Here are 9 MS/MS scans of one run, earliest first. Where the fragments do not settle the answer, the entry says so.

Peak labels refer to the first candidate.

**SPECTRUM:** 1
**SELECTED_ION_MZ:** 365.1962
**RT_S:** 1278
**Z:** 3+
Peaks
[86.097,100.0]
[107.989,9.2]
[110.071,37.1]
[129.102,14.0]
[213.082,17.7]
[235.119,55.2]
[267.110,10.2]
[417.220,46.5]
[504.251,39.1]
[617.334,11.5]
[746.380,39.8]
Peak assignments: 417.22 -> y(4), 504.25 -> y(5), 617.33 -> y(6), 746.38 -> y(7), 235.12 -> int(PH), 267.11 -> int(HE), 86.10 -> immonium L/I, 110.07 -> immonium H
Proposed peptide: LPHELSGGQR [probable, 90%]

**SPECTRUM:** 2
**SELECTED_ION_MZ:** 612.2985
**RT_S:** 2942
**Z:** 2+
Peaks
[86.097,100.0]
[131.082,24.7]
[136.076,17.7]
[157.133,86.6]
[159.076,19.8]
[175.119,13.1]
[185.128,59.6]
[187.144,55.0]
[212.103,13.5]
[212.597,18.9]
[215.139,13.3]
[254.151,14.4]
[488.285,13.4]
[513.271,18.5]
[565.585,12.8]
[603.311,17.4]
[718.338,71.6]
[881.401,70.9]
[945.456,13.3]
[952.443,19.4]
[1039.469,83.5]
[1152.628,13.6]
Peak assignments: 175.12 -> y(1), 488.29 -> y(4), 603.31 -> y(5), 718.34 -> y(6), 881.40 -> y(7), 952.44 -> y(8), 1039.47 -> y(9), 185.13 -> b(2), 254.15 -> b(3)-H2O, 157.13 -> a(2), 131.08 -> int(AS-CO), 159.08 -> int(AS), 86.10 -> immonium L/I, 136.08 -> immonium Y
Proposed peptide: LASAYDDIEAR [secure, 99%]

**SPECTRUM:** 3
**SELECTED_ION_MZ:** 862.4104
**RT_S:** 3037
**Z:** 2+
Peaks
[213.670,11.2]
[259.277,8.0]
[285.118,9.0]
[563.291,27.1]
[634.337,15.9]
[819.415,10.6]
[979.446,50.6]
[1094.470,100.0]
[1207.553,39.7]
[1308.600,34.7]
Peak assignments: 563.29 -> y(5), 634.34 -> y(6), 819.42 -> y(8), 979.45 -> y(9), 1094.47 -> y(10), 1207.55 -> y(11), 1308.60 -> y(12)
Proposed peptide: LSGGTTIDC(+57.02)GQAGTVMR [probable, 90%]

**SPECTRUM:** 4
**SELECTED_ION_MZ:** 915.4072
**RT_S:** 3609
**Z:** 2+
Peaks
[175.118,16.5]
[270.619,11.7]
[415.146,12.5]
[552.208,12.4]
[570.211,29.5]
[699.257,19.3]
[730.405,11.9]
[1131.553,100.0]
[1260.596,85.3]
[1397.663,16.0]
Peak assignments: 175.12 -> y(1), 730.41 -> y(7), 1131.55 -> y(11), 1260.60 -> y(12), 1397.66 -> y(13), 570.21 -> b(5), 699.26 -> b(6), 415.15 -> b(4)-H2O, 552.21 -> b(5)-H2O
Proposed peptide: (+42.01)-SDSTHEGTNEGALWGAR [probable, 90%]

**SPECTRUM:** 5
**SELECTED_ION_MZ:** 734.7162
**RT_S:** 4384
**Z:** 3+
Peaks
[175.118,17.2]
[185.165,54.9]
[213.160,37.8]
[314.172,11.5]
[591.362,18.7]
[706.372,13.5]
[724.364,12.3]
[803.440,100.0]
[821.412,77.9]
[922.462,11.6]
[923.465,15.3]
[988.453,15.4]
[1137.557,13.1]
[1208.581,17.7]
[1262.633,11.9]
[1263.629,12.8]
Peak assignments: 175.12 -> y(1), 591.36 -> y(5), 803.44 -> y(7), 213.16 -> b(2), 1262.63 -> b(11), 923.47 -> y(8)-NH3, 185.17 -> a(2), 314.17 -> int(LAE), 1263.63 -> b(11)+i
Proposed peptide: VLAELHQIDNEHPDFVAVR [probable, 90%]

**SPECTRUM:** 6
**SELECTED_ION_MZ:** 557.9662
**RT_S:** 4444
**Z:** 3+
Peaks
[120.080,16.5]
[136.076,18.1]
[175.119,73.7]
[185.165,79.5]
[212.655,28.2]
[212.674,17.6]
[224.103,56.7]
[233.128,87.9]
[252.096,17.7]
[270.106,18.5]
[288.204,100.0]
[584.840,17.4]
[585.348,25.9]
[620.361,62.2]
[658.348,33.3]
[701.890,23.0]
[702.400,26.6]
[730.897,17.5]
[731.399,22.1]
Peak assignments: 175.12 -> y(1), 288.20 -> y(2), 658.35 -> y(6), 584.84 -> y(10)²⁺, 620.36 -> y(11)²⁺, 701.89 -> y(12)²⁺, 270.11 -> b(3), 252.10 -> b(3)-H2O, 136.08 -> immonium Y
Proposed peptide: DGPYAQLRLPSGEIR [probable, 90%]

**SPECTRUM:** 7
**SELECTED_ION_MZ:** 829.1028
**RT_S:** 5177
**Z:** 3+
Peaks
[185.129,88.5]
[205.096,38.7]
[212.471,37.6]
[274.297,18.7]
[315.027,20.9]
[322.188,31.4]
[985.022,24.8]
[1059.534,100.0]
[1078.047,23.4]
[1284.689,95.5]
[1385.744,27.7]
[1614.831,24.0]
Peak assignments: 322.19 -> y(2), 1059.53 -> y(9), 1284.69 -> y(11), 1385.74 -> y(12), 185.13 -> b(2), 205.10 -> int(FG)
Proposed peptide: IAFGEGPSIVETPKPVGHAFEFR [uncertain, 60%] / none of these [uncertain, 40%]

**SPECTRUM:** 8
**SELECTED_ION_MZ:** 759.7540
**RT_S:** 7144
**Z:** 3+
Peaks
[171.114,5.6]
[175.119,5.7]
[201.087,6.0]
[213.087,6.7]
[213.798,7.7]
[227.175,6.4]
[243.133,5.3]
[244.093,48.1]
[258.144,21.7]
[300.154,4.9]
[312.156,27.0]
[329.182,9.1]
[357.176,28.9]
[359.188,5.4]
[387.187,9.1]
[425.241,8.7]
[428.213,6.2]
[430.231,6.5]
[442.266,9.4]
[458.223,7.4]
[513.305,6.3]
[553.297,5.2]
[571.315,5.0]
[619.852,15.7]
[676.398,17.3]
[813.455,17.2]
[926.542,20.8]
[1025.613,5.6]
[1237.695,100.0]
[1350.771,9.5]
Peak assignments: 175.12 -> y(1), 676.40 -> y(6), 813.46 -> y(7), 926.54 -> y(8), 1025.61 -> y(9), 513.31 -> y(9)²⁺, 1237.70 -> y(11), 1350.77 -> y(12), 244.09 -> b(3), 357.18 -> b(4), 329.18 -> a(4), 171.11 -> int(GI), 201.09 -> int(AE), 213.09 -> int(PD), 227.18 -> int(LL), 243.13 -> int(EL), 258.14 -> int(SGI), 300.15 -> int(GEL), 312.16 -> int(PDV), 387.19 -> int(ESGI), 425.24 -> int(LPDV)
Proposed peptide: GGELLAESGILPDVLHTSLLSR [probable, 90%]

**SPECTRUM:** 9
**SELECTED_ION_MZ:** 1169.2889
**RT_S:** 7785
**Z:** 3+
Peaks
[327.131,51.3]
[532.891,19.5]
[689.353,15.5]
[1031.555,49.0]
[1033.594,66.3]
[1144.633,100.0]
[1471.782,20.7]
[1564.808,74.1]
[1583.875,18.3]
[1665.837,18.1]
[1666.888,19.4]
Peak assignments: 1033.59 -> y(9), 1564.81 -> y(14), 1031.56 -> b(9), 1144.63 -> b(10), 1666.89 -> b(15)-H2O, 327.13 -> int(PND), 689.35 -> int(PTLDYV)
Proposed peptide: LALGYRLDEIPNDITGVTPASFEPTLDYVVVK [uncertain, 60%] / none of these [uncertain, 40%]

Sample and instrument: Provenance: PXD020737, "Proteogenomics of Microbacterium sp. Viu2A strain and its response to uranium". The analysed material came from Microbacterium sp. Recorded for this sample: strain: Viu2A. Protease for the digest: trypsin. The measurements were made on Q Exactive HF.